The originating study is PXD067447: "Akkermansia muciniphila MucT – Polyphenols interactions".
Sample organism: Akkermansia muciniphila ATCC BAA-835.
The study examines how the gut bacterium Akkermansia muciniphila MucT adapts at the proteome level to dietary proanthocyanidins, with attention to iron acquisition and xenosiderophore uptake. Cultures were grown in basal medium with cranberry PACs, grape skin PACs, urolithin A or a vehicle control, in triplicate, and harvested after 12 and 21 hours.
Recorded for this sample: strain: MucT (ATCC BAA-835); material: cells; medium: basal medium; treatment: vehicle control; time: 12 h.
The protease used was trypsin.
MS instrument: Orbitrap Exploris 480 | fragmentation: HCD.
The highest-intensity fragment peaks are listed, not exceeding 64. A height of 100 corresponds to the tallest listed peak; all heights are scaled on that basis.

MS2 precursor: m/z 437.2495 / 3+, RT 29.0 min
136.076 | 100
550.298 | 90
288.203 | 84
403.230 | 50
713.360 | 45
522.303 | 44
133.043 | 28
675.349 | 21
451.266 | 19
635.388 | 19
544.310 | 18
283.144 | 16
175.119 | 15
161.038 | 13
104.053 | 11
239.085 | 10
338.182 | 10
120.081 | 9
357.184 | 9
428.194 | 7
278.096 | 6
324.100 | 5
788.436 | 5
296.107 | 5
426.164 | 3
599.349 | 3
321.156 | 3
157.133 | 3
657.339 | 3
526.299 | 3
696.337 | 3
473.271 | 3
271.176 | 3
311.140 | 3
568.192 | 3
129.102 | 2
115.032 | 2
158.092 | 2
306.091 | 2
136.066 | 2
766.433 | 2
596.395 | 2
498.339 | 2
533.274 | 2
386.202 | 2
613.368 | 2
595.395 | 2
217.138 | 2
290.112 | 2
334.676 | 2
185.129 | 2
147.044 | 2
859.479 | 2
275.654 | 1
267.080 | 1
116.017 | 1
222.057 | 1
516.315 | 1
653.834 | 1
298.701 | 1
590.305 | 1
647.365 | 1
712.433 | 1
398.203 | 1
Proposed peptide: KSLSGAMLALYR
P(correct): 99%
Modified residues: none
Molecular formula: C58H100N16O16S
Bond coverage: 7 of 11
Protein: L-fucose transporter (Amuc_1833, B2UN40)
Position in protein: 476-487
Organism: Akkermansia muciniphila
Matched peaks: 136.076 (imm. Y), 522.303 (y4), 675.349 (b7), 451.266 (y3), 635.388 (y5), 544.310 (b6), 175.119 (y1), 104.053 (imm. M), 338.182 (y2), 788.436 (b8), 321.156 (y2-NH3), 657.339 (b7-H2O), 526.299 (b6-H2O), 473.271 (b5), 158.092 (y1-NH3), 766.433 (y6), 859.479 (b9), 516.315 (a6)
Likely interfering peptide: GCYFDLR (2+, m/z 437.20): 161.038 (b2), 288.203 (y2), 324.100 (b3), 403.230 (y3), 550.298 (y4), 713.360 (y5)